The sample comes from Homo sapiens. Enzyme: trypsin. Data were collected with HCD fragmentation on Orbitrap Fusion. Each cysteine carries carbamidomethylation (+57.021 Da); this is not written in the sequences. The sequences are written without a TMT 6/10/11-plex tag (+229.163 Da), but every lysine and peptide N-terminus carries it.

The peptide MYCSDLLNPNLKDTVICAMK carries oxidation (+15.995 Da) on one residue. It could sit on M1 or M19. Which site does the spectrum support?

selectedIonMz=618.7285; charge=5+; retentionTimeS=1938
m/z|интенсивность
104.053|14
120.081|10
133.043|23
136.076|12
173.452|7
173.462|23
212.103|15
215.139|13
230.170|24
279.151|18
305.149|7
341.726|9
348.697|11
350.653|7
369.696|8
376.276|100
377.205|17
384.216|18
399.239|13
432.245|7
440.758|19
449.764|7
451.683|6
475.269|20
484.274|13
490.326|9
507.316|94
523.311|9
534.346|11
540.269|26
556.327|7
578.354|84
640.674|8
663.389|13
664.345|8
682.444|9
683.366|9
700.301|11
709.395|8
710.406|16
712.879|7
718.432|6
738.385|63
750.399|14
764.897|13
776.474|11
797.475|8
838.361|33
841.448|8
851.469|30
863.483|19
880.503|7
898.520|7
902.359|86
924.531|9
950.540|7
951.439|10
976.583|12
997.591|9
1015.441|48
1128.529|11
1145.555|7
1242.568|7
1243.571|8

Site assignment: M1 (M(+15.99)YCSDLLNPNLKDTVICAMK). The modification must be on M1, not on M19, to fit y2 at 507.316, y3 at 578.354 and b5 at 902.359.

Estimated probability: 99%
Fragment annotation:
y1: 376.276
y2: 507.316
b5: 902.359
y3: 578.354
y4: 738.385
b6: 1015.441
b5-CH4SO: 838.361
y5: 851.469
b2: 540.269
tag ion: 230.170
imm(C(cam)): 133.043
b1: 377.205
NP internal: 212.103
imm(M): 104.053
imm(Y): 136.076
b3: 700.301
b7: 1128.529
b6-CH4SO: 951.439
y12++: 924.531
PNLK internal: 682.444
PNLKD internal: 797.475
y4++: 369.696
b8 isotope: 1243.571
y6: 950.540
PNLKDT internal: 898.520
b8: 1242.568